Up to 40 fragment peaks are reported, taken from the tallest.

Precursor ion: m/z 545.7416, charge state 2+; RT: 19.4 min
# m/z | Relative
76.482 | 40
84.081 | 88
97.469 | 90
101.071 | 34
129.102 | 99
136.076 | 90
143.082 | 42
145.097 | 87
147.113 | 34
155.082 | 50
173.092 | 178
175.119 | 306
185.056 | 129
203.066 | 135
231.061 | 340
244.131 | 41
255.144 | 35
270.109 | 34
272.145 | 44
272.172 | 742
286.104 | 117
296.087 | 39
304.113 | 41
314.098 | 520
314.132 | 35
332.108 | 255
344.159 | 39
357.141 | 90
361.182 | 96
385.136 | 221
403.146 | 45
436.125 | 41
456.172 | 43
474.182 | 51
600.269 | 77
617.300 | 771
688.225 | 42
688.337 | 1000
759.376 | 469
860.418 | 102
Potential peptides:
1. N[+0.9840]DTAAAGQGER (99%)
Modified residues: deamidation on N1
Formula: C41H67N15O20
Theoretical neutral mass: 1089.4687 Da
Error: -0.0 ppm
Share of listed intensity explained: 73%
Bond coverage: 6 of 10
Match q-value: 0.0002
Neutral mass: 1089.469 Da
Order not shown by the fragments: N1-D2, A6-Q8, G9-E10
Labelled peaks: 101.071 -> Q immonium, 143.082 -> internal AA, 145.097 -> internal TA-CO, 155.082 -> internal TA-H2O, 173.092 -> internal TA, 175.119 -> y1, 203.066 -> a2, 231.061 -> b2, 244.131 -> internal TAA, 304.113 -> a3, 314.098 -> b3-H2O, 332.108 -> b3, 344.159 -> y3-NH3, 361.182 -> y3, 385.136 -> b4-H2O, 403.146 -> b4, 456.172 -> b5-H2O, 474.182 -> b5, 600.269 -> y6-NH3, 617.300 -> y6, 688.337 -> y7, 759.376 -> y8, 860.418 -> y9

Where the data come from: The sample originates from Mus musculus. Conditions of this sample: genotype: wild type. For digestion, trypsin was used. The fragmentation method was HCD, and the measurements were made on Q Exactive Plus.